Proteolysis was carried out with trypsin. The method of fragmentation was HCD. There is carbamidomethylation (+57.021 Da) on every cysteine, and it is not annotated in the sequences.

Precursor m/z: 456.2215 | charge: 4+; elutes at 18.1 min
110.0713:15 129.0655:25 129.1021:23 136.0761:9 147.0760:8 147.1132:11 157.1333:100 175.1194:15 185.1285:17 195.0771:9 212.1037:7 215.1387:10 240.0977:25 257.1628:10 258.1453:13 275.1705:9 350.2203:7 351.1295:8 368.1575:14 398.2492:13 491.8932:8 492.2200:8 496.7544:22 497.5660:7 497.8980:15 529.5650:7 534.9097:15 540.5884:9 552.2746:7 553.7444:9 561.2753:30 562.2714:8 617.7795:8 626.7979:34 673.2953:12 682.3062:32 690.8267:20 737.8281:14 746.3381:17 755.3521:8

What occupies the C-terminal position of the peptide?
The residue is lysine (K).

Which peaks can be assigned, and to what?
a2 157.1333 | y10++ 626.7979 | y11-NH3++ 682.3062 | y9++ 561.2753 | y1-H2O 129.1021 | y8++ 496.7544 | y11++ 690.8267 | b2 185.1285 | y12-NH3++ 746.3381 | imm(H) 110.0713 | y2-NH3 258.1453 | y1 147.1132 | y2-H2O 257.1628 | y2 275.1705 | b5-H2O 552.2746

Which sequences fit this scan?
ALEQQMESHREAHQK [99%]

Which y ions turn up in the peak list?
y1, y2, y8, y9, y10 and y11.

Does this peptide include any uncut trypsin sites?
Yes: after R10 (1 in all).

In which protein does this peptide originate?
Kinesin heavy chain isoform 5C (KIF5C, O60282, Homo sapiens), residues 702 to 716 (shared; other genes: 3).